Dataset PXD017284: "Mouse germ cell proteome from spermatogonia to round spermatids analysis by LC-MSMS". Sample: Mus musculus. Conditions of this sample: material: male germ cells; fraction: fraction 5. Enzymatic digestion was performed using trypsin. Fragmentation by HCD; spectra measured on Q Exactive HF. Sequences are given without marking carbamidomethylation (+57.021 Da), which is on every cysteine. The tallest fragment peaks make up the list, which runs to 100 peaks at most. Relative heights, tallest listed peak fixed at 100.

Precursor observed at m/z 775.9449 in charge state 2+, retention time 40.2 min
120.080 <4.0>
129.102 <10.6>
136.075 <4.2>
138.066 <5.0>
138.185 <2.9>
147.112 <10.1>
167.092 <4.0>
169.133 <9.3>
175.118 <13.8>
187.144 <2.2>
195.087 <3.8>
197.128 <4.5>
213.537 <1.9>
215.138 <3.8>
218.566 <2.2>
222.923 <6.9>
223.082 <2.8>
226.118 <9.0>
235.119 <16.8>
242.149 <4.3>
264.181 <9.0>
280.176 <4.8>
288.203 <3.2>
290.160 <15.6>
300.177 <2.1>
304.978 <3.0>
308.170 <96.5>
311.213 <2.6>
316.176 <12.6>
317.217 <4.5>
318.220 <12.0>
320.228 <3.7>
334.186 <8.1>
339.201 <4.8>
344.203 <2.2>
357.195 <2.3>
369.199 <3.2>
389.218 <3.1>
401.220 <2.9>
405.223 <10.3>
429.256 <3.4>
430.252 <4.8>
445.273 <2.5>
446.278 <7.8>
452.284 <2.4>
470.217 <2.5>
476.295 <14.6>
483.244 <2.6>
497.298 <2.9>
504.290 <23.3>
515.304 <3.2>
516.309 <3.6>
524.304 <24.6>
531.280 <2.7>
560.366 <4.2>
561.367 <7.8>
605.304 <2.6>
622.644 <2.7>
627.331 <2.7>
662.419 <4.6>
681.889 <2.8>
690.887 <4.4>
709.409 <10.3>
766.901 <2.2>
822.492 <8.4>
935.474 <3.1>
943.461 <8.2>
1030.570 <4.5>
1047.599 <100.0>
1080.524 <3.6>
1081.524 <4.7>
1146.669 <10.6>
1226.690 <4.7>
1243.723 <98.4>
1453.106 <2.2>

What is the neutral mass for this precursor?
1549.875 Da, obtained as 2 × (m/z − 1.00728).

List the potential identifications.
IGHPVPQIILNHGR
Certainty: 0.99
Alternative assignments: none found

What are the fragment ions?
{"167.092": "internal-GH-CO", "169.133": "internal-PV-CO", "175.118": "y1", "195.087": "internal-GH", "197.128": "internal-PV", "226.118": "internal-PQ", "235.119": "internal-HP", "242.149": "internal-QI", "280.176": "a3", "290.160": "b3-H2O", "308.170": "b3", "334.186": "internal-HPV", "339.201": "internal-PQI", "369.199": "y3", "405.223": "b4", "452.284": "internal-PQII", "476.295": "a5", "483.244": "y4", "504.290": "b5", "524.304": "y9++", "690.887": "y12++", "709.409": "y6", "822.492": "y7", "1030.570": "y9-NH3", "1047.599": "y9", "1146.669": "y10", "1226.690": "y11-NH3", "1243.723": "y11"}

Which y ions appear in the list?
y1, y3, y4, y6, y7, y9, y10, y11 and y12.

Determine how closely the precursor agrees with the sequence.
Expected m/z 775.9493; deviation -5.7 ppm.